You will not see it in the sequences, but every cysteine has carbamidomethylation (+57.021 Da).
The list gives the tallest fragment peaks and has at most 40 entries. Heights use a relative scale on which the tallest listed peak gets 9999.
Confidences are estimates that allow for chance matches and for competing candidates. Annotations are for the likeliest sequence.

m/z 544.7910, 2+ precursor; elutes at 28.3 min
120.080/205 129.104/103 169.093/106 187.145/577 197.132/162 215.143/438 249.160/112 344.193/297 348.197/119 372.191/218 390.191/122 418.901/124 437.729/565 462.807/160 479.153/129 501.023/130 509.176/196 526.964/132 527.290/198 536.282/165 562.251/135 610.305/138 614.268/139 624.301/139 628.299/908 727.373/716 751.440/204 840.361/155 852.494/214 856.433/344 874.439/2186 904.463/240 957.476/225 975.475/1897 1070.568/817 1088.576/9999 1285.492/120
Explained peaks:
m/z 390.19: y3 +ENK
m/z 628.30: y5 +TH
m/z 727.37: y6 +V
m/z 874.44: y7 +F
m/z 437.73: y7^2
m/z 975.48: y8 +T
m/z 215.14: b2 +IT
m/z 372.19: y3-H2O
m/z 610.31: y5-H2O
m/z 856.43: y7-H2O
m/z 957.48: y8-H2O
m/z 197.13: b2-H2O
m/z 344.19: b3-H2O
m/z 187.15: a2
m/z 536.28: precursor-NH3^2
m/z 1088.58: precursor
m/z 120.08: immonium F
Putative IDs:
* ITFVTHENK - 99%
Molecular formula: C49H77N13O15
Mass error: +1.1 ppm
Intensity explained: 84%
Backbone bonds with an ion: 5 of 8
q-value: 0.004
Stretches of unproven order: T5-H6, E7-K9

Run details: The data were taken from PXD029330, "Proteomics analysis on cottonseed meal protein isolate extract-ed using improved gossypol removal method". Source organism: Gossypium hirsutum. Recorded for this sample: material: cottonseed meal protein isolate; treatment: gossypol removal (phosphoric acid in ethanol). Proteins were subjected to digestion with trypsin. The experiment used TripleTOF 6600 as its mass spectrometer.